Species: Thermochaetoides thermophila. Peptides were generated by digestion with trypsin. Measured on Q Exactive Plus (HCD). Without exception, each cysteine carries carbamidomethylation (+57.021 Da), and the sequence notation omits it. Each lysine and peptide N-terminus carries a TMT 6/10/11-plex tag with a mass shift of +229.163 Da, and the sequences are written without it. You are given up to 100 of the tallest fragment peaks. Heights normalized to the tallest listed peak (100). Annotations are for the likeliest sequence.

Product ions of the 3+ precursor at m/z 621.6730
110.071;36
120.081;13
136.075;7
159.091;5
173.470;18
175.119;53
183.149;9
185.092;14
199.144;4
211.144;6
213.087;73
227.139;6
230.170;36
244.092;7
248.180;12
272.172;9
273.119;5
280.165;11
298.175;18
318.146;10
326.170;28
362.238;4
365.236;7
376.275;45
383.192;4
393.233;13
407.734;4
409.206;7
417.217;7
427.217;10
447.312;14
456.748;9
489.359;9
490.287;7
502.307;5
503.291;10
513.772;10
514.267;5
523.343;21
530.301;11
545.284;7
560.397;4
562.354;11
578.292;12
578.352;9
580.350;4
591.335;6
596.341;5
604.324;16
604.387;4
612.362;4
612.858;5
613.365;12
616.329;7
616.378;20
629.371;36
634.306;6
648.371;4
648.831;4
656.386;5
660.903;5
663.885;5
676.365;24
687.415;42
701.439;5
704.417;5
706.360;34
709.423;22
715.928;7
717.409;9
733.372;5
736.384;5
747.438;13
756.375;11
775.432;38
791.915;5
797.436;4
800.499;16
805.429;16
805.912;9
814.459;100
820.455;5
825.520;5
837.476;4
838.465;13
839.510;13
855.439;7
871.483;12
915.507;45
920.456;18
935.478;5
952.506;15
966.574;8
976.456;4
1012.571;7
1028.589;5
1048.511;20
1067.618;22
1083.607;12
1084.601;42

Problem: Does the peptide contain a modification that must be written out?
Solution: No reportable modification.

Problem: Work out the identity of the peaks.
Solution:
imm H: 110.071
imm F: 120.081
imm Y: 136.075
imm W: 159.091
tag ion: 230.170
a1: 365.236
y1: 376.275
b1: 393.233
b5^2: 456.748
b2: 490.287
b6^2: 513.772
y2: 523.343
a3: 648.371
b3: 676.365
y3: 709.423
a4: 747.438
b4: 775.432
y4-NH3: 820.455
y4: 837.476

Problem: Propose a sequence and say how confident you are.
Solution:
#1 YPWVHNQWFK, 0.99

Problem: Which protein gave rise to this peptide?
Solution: quinol--cytochrome-c reductase (CTHT_0059510, G0SES2, Chaetomium thermophilum), residues 84 to 93.

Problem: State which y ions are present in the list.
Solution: y1, y2, y3 and y4.

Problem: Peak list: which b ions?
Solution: b1, b2, b3, b4, b5 and b6.

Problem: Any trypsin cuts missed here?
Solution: No missed cleavages.